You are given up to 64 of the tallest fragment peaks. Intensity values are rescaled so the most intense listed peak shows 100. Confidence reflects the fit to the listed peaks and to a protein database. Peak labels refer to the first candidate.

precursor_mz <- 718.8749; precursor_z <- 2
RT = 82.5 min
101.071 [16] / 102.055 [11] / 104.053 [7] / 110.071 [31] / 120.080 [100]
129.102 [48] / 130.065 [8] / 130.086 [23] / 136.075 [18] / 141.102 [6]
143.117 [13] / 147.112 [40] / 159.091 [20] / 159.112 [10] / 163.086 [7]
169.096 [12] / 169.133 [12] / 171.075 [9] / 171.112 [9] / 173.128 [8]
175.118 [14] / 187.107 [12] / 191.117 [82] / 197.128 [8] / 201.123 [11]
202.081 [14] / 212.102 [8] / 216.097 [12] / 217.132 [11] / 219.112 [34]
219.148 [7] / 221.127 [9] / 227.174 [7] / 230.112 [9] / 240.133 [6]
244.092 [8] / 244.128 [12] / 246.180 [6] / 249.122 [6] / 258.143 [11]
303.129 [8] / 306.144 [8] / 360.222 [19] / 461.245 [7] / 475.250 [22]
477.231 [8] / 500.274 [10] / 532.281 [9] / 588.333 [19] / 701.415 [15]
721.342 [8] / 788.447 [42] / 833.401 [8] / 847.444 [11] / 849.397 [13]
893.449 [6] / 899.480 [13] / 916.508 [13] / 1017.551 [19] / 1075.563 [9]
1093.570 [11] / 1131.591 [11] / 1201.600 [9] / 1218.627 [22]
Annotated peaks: {"147.112": "y(1) +K", "246.180": "y(2) +V", "360.222": "y(3) +N", "475.250": "y(4) +D", "588.333": "y(5) +L", "701.415": "y(6) +L", "788.447": "y(7) +S", "916.508": "y(8) +Q", "1017.551": "y(9) +T", "1131.591": "y(10) +N", "1218.627": "y(11) +S", "219.112": "b(2) +AF", "306.144": "b(3) +S", "129.102": "y(1)-H2O", "130.086": "y(1)-NH3", "899.480": "y(8)-NH3", "500.274": "y(9)-H2O^2+", "1201.600": "y(11)-NH3", "191.117": "a(2)", "173.128": "internal-SL-CO", "201.123": "internal-SL", "202.081": "internal-SN", "212.102": "internal-TQ-H2O", "216.097": "internal-NT", "227.174": "internal-LL", "230.112": "internal-TQ", "303.129": "internal-SNT", "101.071": "immonium Q", "120.080": "immonium F"}
Proposed peptide: AFSNTQSLLDNVK
Confidence: very strong, 99%
Mods: none
Precursor mass error: +3.2 ppm
Matched intensity: 64%
Cleavages seen: 11 of 12
Protein match: Microtubule actin crosslinking factor 1 (MACF1, A0A671X8B3)
Protein positions: 3544-3556
Protein's organism: Sparus aurata
Neutral mass: 1435.735 Da
Order not shown by the fragments: A1-F2

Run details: The sample comes from Sparus aurata. Recorded for this sample: material: skin mucus; treatment: hypoxia. The digest was prepared with trypsin. These spectra were measured on Q Exactive.